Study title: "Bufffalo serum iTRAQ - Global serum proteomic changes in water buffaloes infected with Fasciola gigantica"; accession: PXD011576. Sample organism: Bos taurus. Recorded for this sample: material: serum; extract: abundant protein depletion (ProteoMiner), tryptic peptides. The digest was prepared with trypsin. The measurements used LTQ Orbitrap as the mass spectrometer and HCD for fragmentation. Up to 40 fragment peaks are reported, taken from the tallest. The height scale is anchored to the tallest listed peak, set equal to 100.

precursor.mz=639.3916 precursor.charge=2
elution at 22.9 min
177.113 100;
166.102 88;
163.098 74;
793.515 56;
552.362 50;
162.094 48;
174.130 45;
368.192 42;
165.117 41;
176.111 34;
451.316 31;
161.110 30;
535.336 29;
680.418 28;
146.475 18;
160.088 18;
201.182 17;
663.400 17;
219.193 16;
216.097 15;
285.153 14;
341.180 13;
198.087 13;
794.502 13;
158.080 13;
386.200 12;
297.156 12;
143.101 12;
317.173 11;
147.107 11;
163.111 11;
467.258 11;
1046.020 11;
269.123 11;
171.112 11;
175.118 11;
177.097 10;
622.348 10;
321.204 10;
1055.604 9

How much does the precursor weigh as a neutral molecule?
A neutral mass of 1276.769 Da follows from (m/z − 1.00728) × 2.

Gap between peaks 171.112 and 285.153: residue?
Difference 114.041, in line with asparagine (N) (residue mass 114.043).

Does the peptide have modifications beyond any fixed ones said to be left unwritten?
Yes. The peptide carries the following: an iTRAQ 8-plex tag on K9.

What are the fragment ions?
171.112 is b2, 285.153 is b3, 368.192 is b4-18, 386.200 is b4, 451.316 is y1, 467.258 is b5-18, 535.336 is y2-17, 552.362 is y2, 663.400 is y3-17, 680.418 is y3

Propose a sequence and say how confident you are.
VANTVIQTK[iTRAQ8plex] (firm)

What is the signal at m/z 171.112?
For m/z 171.112, the assignment is b2: the first 2 residues (VA), charge 1+.

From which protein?
Inter-alpha-trypsin inhibitor heavy chain 2 (ITIH2, A0AAA9RW75), residues 158 to 166.

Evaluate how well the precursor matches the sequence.
Expected m/z 639.3902; deviation +2.3 ppm.